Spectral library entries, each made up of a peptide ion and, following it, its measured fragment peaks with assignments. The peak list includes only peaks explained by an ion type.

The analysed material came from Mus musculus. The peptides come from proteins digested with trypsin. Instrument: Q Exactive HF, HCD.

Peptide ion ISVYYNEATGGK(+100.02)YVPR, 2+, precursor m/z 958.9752
136.076|55 [Y immonium]
159.112|4 [SV-CO internal]
173.129|7 [a2]
175.119|17 [y1]
183.113|12 [b2-H2O]
187.108|6 [SV internal]
201.124|23 [b2]
235.144|13 [VY-CO internal]
244.093|10 [NE internal]
255.146|6 [y2-NH3]
263.140|9 [VY internal]
272.172|100 [y2]
278.113|9 [YN internal]
282.181|69 [b3-H2O]
299.139|20 [YY-CO internal]
300.192|22 [b3]
315.131|9 [NEA internal]
327.134|17 [YY internal]
332.160|8 [SVY-H2O internal]
350.171|19 [SVY internal]
371.239|22 [y3]
407.156|8 [YNE internal]
426.201|3 [VYY internal]
435.260|11 [a4]
441.176|8 [YYN internal]
445.246|4 [b4-H2O]
463.256|6 [b4]
478.195|3 [YNEA internal]
513.236|5 [SVYY internal]
534.304|15 [y4]
570.220|5 [YYNE internal]
762.421|4 [y5]
819.439|11 [y6]
876.458|34 [y7]
977.506|38 [y8]
1048.543|38 [y9]
1159.577|3 [y10-H2O]
1177.585|17 [y10]
1274.599|3 [y11-NH3]
1291.631|33 [y11]
1454.691|21 [y12]
1617.756|7 [y13]
Confidence: 99%

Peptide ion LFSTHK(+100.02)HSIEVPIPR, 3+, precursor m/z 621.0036
102.055|5 [E immonium]
110.071|29 [H immonium]
120.081|100 [F immonium]
173.128|10 [SI-CO internal]
175.119|13 [y1]
183.113|3 [SI-H2O internal]
201.123|9 [SI internal]
233.165|71 [a2]
239.113|5 [TH internal]
241.659|9 [y4++]
255.145|23 [y2-NH3]
261.159|20 [b2]
272.171|27 [y2]
326.145|6 [STH internal]
338.182|3 [HSI internal]
366.175|11 [HK(+100.02) internal]
385.255|4 [y3]
467.225|4 [THK(+100.02) internal]
482.308|84 [y4]
510.744|10 [b8-H2O++]
519.753|14 [b8++]
554.256|9 [STHK(+100.02) internal]
567.288|3 [b9-H2O++]
581.376|27 [y5]
640.816|9 [b10++]
706.883|6 [y11++]
710.419|31 [y6]
800.925|16 [y13++]
823.505|10 [y7]
874.452|4 [y14++]
910.534|18 [y8]
1047.592|20 [y9]
1275.702|4 [y10]
Confidence: 99%

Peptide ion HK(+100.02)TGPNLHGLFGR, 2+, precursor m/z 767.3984
110.071|100 [H immonium]
120.081|11 [F immonium]
175.119|10 [y1]
232.140|10 [y2]
338.182|3 [a2]
348.165|11 [b2-H2O]
366.176|82 [b2]
379.207|7 [y3]
467.225|10 [b3]
492.289|3 [y4]
549.312|13 [y5]
584.812|3 [y11++]
686.371|12 [y6]
689.864|5 [y12-H2O++]
698.868|8 [y12++]
758.389|8 [prec-H2O++]
758.887|10 [prec-NH3++]
799.456|6 [y7]
1010.549|9 [y9]
1067.571|29 [y10]
1150.609|4 [y11-H2O]
1151.600|6 [y11-NH3]
1168.623|63 [y11]
1396.725|7 [y12]
Confidence: 99%